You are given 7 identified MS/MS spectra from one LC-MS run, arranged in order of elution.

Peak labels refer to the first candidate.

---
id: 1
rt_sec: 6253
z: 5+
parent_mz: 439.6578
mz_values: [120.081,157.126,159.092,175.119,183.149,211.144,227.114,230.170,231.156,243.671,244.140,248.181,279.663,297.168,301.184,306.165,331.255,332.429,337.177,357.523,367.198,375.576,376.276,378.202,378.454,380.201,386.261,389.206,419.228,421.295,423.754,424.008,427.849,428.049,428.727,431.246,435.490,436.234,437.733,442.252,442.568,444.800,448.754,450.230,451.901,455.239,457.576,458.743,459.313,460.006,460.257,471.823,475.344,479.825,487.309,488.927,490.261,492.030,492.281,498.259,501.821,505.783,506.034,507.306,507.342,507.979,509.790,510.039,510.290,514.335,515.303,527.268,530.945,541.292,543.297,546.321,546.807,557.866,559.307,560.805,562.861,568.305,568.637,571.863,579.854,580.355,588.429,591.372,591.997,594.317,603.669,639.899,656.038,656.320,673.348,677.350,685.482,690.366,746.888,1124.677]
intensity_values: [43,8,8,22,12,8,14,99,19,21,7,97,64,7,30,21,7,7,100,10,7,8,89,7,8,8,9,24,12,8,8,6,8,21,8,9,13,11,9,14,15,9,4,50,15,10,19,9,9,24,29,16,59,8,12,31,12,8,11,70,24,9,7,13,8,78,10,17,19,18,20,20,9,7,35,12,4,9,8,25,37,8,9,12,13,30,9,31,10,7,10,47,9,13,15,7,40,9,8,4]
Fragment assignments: y1 at 376.28, y2 at 475.34, y3 at 588.43, y4 at 685.48, y5++ at 421.30, y6++ at 514.34, y7++ at 562.86, y7+++ at 375.58, y8++ at 591.37, y9++ at 639.90, y11+++ at 507.98, y12+++ at 546.32, y14+++ at 603.67, b3++ at 279.66, b4 at 673.35, b4++ at 337.18, b6++ at 458.74, b6+++ at 306.17, b8+++ at 357.52, b10++ at 677.35, b10+++ at 451.90, b3-NH3 at 541.29, b4-NH3 at 656.32, b6-NH3++ at 450.23, b8-NH3++ at 527.27, b11-NH3++ at 746.89, int PL-CO at 183.15, int PL at 211.14, int SR at 244.14, int PGPWR at 594.32, imm(W) at 159.09, tag ion at 230.17
Plausible peptides: {"[TMT6plex]-RGDDSRPGPWRPLVK[TMT6plex]": "almost certain"}

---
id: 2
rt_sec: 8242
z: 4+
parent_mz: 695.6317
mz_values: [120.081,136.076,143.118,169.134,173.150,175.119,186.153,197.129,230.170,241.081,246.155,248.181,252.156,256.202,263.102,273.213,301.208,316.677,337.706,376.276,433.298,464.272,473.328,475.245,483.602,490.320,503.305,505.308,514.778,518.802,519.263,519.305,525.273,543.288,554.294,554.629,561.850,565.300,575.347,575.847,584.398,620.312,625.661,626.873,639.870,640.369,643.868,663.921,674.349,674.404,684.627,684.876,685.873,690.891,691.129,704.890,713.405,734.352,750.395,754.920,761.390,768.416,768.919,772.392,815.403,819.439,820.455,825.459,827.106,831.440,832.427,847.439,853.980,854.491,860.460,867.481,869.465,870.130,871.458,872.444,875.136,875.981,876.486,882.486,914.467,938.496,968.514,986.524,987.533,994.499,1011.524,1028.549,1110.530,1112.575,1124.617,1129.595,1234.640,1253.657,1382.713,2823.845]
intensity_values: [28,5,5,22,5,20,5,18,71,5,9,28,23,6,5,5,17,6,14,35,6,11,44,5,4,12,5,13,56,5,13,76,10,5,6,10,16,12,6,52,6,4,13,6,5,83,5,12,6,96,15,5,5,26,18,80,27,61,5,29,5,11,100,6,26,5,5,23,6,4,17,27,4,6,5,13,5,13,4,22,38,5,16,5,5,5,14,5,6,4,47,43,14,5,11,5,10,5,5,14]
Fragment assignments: y1 at 175.12, y2 at 246.16, y4 at 503.31, y4++ at 252.16, y5++ at 316.68, y6 at 761.39, y7 at 832.43, y9 at 1028.55, y9++ at 514.78, y10 at 1129.60, y10++ at 565.30, y12++ at 685.87, y13++ at 750.40, y15++ at 871.46, b1 at 301.21, b2 at 464.27, b5++ at 519.31, b6++ at 575.85, b7++ at 640.37, b8++ at 704.89, b9++ at 768.92, b10++ at 825.46, b11++ at 875.98, y7-NH3 at 815.40, y8-NH3 at 914.47, y9-NH3 at 1011.52, y10-NH3 at 1112.58, a1 at 273.21, parent-NH3++++ at 691.13, int PV-CO at 169.13, int PV at 197.13, imm(Y) at 136.08, tag ion at 230.17, b11++ isotope at 876.49
Plausible peptides: {"[TMT6plex]-AYK[TMT6plex]SELEEQLTPVAEETRAR via the M+1 peak": "almost certain"}

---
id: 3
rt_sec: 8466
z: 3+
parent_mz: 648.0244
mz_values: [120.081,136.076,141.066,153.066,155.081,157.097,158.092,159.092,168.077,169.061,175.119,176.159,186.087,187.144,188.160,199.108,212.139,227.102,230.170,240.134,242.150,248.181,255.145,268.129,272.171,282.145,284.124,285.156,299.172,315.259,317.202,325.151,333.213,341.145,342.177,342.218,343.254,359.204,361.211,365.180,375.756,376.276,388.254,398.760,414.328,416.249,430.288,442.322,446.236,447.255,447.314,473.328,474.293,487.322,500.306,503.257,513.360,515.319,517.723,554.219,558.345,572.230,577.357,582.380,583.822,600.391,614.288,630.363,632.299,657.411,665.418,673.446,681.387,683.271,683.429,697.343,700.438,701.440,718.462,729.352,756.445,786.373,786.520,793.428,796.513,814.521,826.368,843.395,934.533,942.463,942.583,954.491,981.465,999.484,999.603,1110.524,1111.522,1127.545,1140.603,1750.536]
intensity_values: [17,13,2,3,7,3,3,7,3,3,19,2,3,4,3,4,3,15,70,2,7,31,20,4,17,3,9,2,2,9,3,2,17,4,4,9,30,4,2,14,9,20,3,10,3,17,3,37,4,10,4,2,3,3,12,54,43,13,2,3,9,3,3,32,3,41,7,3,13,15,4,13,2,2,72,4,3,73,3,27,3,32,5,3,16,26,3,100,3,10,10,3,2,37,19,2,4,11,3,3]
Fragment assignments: y1 at 175.12, y2 at 272.17, y3 at 359.20, y4 at 446.24, y5 at 503.26, y6 at 632.30, y7 at 729.35, y7++ at 365.18, y8 at 786.37, y9 at 843.40, y10 at 942.46, y11 at 999.48, y12 at 1127.55, b1 at 343.25, b2 at 442.32, b3 at 513.36, b4 at 600.39, b5 at 701.44, b6 at 814.52, b7 at 942.58, b8 at 999.60, y1-NH3 at 158.09, y2-NH3 at 255.15, y3-NH3 at 342.18, y6-H2O at 614.29, y9-NH3 at 826.37, y11-H2O at 981.47, y12-NH3 at 1110.52, b4-H2O at 582.38, b5-H2O at 683.43, b6-H2O at 796.51, a1 at 315.26, a2 at 414.33, a5 at 673.45, int GP at 155.08, int GV at 157.10, int QG at 186.09, int PE-CO at 199.11, int PE at 227.10, int LQ at 242.15, int GPE at 284.12, int QGV at 285.16, int LQG at 299.17, int GGPE at 341.15, tag ion at 230.17, y12-NH3 isotope at 1111.52
Plausible peptides: {"[TMT6plex]-LVASTLQGVGGPEGSSPR via the M+1 peak": "almost certain"}

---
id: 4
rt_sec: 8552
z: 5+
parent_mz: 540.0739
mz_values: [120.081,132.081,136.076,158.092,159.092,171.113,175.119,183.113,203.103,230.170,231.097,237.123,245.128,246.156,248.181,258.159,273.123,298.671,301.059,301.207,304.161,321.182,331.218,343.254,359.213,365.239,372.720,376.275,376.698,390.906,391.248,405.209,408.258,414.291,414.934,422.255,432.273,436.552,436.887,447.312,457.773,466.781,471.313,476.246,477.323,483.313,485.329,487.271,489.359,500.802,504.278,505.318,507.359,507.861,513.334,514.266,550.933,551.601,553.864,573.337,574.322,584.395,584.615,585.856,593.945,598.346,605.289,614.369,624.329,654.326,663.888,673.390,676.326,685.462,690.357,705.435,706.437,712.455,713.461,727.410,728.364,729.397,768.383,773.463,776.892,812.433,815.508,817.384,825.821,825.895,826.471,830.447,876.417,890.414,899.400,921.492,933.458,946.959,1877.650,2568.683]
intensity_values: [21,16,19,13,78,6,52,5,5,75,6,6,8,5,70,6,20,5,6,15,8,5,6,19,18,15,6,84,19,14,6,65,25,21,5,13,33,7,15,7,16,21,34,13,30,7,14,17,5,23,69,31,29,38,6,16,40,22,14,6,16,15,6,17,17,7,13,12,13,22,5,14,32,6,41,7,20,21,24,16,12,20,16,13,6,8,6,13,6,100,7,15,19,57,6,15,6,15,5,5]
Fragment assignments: y1 at 175.12, y2 at 304.16, y3 at 405.21, y4 at 504.28, y5 at 690.36, b1 at 359.21, b2 at 487.27, b3 at 624.33, b4++ at 376.70, b8++ at 654.33, b8+++ at 436.55, b10++ at 768.38, b11++ at 825.90, b11+++ at 550.93, b12++ at 890.41, b12+++ at 593.95, b13++ at 946.96, y1-NH3 at 158.09, b11-NH3++ at 817.38, a1 at 331.22, imm(F) at 120.08, imm(W) at 159.09, tag ion at 230.17, b8+++ isotope at 436.89
Plausible peptides: {"[TMT6plex]-EQHQFHRDVEDEILWVTER via the M+1 peak": "almost certain"}

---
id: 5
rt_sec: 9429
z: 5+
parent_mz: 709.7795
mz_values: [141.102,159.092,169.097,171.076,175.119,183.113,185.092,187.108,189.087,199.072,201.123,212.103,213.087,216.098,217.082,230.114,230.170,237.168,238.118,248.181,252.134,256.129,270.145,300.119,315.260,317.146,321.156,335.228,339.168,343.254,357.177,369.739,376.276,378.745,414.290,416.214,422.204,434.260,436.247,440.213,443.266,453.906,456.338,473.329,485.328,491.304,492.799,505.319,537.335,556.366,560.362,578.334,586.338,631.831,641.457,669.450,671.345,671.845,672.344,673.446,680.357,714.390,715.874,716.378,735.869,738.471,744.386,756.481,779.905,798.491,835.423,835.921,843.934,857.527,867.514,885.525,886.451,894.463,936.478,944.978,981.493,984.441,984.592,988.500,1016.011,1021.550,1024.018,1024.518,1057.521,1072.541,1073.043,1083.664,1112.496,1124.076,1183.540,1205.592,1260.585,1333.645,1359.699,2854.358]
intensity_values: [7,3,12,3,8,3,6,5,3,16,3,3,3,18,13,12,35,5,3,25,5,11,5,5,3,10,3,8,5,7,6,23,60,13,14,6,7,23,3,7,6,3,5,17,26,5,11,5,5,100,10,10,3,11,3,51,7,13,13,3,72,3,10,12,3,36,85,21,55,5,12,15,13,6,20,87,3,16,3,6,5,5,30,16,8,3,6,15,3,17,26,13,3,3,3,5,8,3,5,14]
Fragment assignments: y1 at 376.28, y2 at 491.30, y3 at 578.33, y9++ at 631.83, y10 at 1359.70, y10++ at 680.36, y10+++ at 453.91, y11++ at 715.87, y12++ at 744.39, y13++ at 779.91, y14++ at 843.93, y16++ at 944.98, y17++ at 988.50, y18++ at 1024.02, y19++ at 1072.54, b1 at 343.25, b2 at 414.29, b3 at 485.33, b4 at 556.37, b5 at 669.45, b6 at 756.48, b7 at 885.53, b8 at 984.59, b9 at 1083.66, y10-H2O++ at 671.35, y10-NH3++ at 671.85, y12-NH3++ at 735.87, y14-NH3++ at 835.42, b6-H2O at 738.47, b7-H2O at 867.51, a1 at 315.26, a5 at 641.46, a7 at 857.53, int PA-CO at 141.10, int PA at 169.10, int ST-H2O at 171.08, int IS-H2O at 183.11, int VS at 187.11, int ST at 189.09, int SE-H2O at 199.07, int IS at 201.12, int QT-H2O at 212.10, int SQ at 216.10, int SE at 217.08, int QT at 230.11, int PAS-H2O at 238.12, int TPA-H2O at 252.13, int PAS at 256.13, int TPA at 270.15, int SQT at 317.15, int TPAS at 357.18, int VSQT at 416.21, tag ion at 230.17, y10-NH3++ isotope at 672.34, y11++ isotope at 716.38, y14-NH3++ isotope at 835.92, y18++ isotope at 1024.52, y19++ isotope at 1073.04
Plausible peptides: {"[TMT6plex]-LAAAISEVVSQTPASTTQAGAPPRDTSQSDK[TMT6plex] via the M+2 peak": "highly likely"}

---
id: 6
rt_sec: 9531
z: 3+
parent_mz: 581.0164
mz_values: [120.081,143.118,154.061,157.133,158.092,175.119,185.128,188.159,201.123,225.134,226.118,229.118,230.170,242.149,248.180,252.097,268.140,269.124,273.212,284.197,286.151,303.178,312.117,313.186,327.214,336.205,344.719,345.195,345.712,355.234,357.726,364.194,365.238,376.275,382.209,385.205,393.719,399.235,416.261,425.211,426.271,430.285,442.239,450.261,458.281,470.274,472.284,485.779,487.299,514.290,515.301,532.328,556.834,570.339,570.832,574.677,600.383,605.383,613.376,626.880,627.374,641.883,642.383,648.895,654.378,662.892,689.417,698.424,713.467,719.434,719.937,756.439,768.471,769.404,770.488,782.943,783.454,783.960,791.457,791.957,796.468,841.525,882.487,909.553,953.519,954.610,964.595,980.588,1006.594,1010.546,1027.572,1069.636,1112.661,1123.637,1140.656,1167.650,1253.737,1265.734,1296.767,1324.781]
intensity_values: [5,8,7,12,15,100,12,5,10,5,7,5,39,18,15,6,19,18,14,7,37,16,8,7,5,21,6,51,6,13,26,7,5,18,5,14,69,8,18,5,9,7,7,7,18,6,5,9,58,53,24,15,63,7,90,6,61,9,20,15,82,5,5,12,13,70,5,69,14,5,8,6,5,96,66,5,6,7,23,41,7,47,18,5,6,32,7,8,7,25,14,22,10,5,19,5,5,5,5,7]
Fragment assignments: y1 at 175.12, y2 at 303.18, y3 at 416.26, y4 at 487.30, y5 at 600.38, y6 at 713.47, y7 at 770.49, y8 at 841.53, y9 at 954.61, y10 at 1069.64, y11++ at 613.38, y12++ at 641.88, y13++ at 698.42, b1 at 345.20, b2 at 458.28, b3 at 515.30, b4++ at 336.21, b5++ at 393.72, b6++ at 450.26, b7++ at 485.78, b8 at 1027.57, b8++ at 514.29, b9 at 1140.66, b9++ at 570.83, b10 at 1253.74, b10++ at 627.37, b11 at 1324.78, b11++ at 662.89, b12++ at 719.43, y1-NH3 at 158.09, y2-NH3 at 286.15, y3-NH3 at 399.24, y4-NH3 at 470.27, y12-NH3 at 1265.73, y13-H2O++ at 689.42, b4-NH3 at 654.38, b5-NH3 at 769.40, b5-NH3++ at 385.21, b6-NH3 at 882.49, b7-NH3 at 953.52, b8-NH3 at 1010.55, b9-NH3 at 1123.64, a2 at 430.29, a9 at 1112.66, parent-H2O+++ at 574.68, int LA-CO at 157.13, int LA at 185.13, int DL-CO at 201.12, int DL at 229.12, int IQ at 242.15, int GII at 284.20, int AIQ at 313.19, int LGR at 327.21, int LAGI at 355.23, int IAIQ at 426.27, int LGRD at 442.24, tag ion at 230.17, y12++ isotope at 642.38, b12++ isotope at 719.94
Plausible peptides: {"[TMT6plex]-DLGRDLAGIIAIQR via the M+1 peak": "almost certain"}

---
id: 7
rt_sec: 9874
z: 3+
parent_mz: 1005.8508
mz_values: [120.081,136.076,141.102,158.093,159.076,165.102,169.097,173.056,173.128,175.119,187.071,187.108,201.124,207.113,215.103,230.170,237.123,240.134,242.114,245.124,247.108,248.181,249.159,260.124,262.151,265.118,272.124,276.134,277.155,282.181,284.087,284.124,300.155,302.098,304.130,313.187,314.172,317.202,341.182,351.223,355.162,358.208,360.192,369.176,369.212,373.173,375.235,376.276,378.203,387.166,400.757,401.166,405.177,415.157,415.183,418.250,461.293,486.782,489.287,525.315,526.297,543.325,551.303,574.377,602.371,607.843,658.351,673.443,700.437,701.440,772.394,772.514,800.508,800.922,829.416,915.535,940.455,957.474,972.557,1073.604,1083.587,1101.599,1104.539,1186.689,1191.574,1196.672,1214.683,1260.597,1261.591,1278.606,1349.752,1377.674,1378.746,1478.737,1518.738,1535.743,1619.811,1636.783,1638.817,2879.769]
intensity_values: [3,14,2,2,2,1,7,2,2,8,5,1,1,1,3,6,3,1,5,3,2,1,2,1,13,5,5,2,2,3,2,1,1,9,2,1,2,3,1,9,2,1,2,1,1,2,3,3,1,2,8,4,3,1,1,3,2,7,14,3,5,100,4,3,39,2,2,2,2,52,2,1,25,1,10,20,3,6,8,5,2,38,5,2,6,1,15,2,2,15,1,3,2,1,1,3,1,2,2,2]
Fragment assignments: y1 at 175.12, y2 at 262.15, y3 at 375.24, y5 at 543.33, y6 at 658.35, y7 at 772.39, y8 at 829.42, y9 at 957.47, y10 at 1104.54, y11 at 1191.57, y12 at 1278.61, y13 at 1377.67, y15 at 1535.74, y16 at 1636.78, b1 at 317.20, b2 at 418.25, b3 at 489.29, b4 at 602.37, b5 at 701.44, b6 at 800.51, b7 at 915.54, b8 at 972.56, b9 at 1101.60, b10 at 1214.68, y1-NH3 at 158.09, y2-NH3 at 245.12, y3-NH3 at 358.21, y5-H2O at 525.32, y5-NH3 at 526.30, y9-NH3 at 940.46, y12-H2O at 1260.60, y12-NH3 at 1261.59, b9-H2O at 1083.59, b10-H2O at 1196.67, a3 at 461.29, a4 at 574.38, a5 at 673.44, a6 at 772.51, a9 at 1073.60, a10 at 1186.69, int PA-CO at 141.10, int TG at 159.08, int PA at 169.10, int DG at 173.06, int TV-CO at 173.13, int GE at 187.07, int VS at 187.11, int TV at 201.12, int VD at 215.10, int YT-CO at 237.12, int TGT-H2O at 242.11, int YT-H2O at 247.11, int LY-CO at 249.16, int TGT at 260.12, int YT at 265.12, int VDG at 272.12, int FQ at 276.13, int LY at 277.16, int PAI at 282.18, int DGE-H2O at 284.09, int DPA at 284.12, int GEL at 300.16, int DGE at 302.10, int VVD at 314.17, int LYT-H2O at 360.19, int PAIS at 369.21, int LYT at 378.20, int VDGE at 401.17, int QGND at 415.16, int DGEL at 415.18, imm(F) at 120.08, imm(Y) at 136.08, tag ion at 230.17
Plausible peptides: {"[TMT6plex]-STALVVDGELYTGTVSSFQGNDPAISR via the M+2 peak": "almost certain"}

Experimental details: Organism(s): Homo sapiens. Recorded for this sample: material: lung tissue; clinical group: never-smoker lung adenocarcinoma without EGFR or ALK alteration; extract: tryptic peptides, high-pH reversed-phase fraction, global proteome; fraction: 11. Enzymatic digestion was performed using trypsin. Acquired on Q Exactive with HCD.